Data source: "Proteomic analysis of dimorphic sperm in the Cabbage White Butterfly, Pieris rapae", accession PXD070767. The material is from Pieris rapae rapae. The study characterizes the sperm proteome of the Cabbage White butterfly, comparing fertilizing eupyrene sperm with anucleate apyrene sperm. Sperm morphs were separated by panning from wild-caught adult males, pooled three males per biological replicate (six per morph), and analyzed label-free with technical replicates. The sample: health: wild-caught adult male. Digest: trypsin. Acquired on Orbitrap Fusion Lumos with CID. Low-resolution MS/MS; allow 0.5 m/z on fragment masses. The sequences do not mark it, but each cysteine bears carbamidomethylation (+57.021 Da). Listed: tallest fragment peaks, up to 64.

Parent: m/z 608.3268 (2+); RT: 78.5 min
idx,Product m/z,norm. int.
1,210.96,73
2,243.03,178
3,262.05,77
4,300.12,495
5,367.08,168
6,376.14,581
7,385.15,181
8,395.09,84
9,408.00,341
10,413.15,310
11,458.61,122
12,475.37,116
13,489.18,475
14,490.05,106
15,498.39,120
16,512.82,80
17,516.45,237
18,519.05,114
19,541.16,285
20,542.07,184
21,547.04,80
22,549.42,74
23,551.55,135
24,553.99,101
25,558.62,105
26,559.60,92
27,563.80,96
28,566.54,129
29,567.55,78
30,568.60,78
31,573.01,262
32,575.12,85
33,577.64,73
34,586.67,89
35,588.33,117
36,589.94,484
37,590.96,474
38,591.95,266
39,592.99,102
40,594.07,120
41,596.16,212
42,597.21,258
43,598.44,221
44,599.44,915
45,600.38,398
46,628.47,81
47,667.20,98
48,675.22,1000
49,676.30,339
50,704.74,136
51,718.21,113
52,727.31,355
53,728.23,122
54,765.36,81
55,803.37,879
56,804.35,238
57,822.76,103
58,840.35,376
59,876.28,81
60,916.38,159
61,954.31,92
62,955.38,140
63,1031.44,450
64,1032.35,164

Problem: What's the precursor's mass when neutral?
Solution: It is 1214.639 Da, since (m/z − 1.00728) × 2 gives that value.

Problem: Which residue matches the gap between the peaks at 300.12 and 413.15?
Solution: Gap of 113.03 observed, consistent with residue mass 113.08 for leucine or isoleucine (L/I).

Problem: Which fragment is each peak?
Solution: 262.05 (y2), 376.14 (y3), 489.18 (y4), 675.22 (y5), 803.37 (y6), 916.38 (y7), 1031.44 (y8), 516.45 (y8++), 573.01 (y9++), 300.12 (b3), 413.15 (b4), 541.16 (b5), 727.31 (b6), 840.35 (b7), 954.31 (b8), 395.09 (b4-H2O), 385.15 (a4), 599.44 (p-H2O++), 490.05 (y4 13C), 676.30 (y5 13C), 728.23 (b6 13C), 804.35 (y6 13C), 1032.35 (y8 13C)

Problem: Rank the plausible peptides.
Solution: ALDIQWLNSR
Chance of being right: 99%

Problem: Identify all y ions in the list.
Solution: y2, y3, y4, y5, y6, y7, y8 and y9.

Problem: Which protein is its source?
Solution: Meiosis-specific nuclear structural protein 1 (PIBRA_LOCUS12168, A0A9P0TVS2, Pieris brassicae), residues 26 to 35 (shared; other genes: 1).

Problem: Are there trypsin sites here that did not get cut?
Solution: No, none.

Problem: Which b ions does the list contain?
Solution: b3, b4, b5, b6, b7 and b8.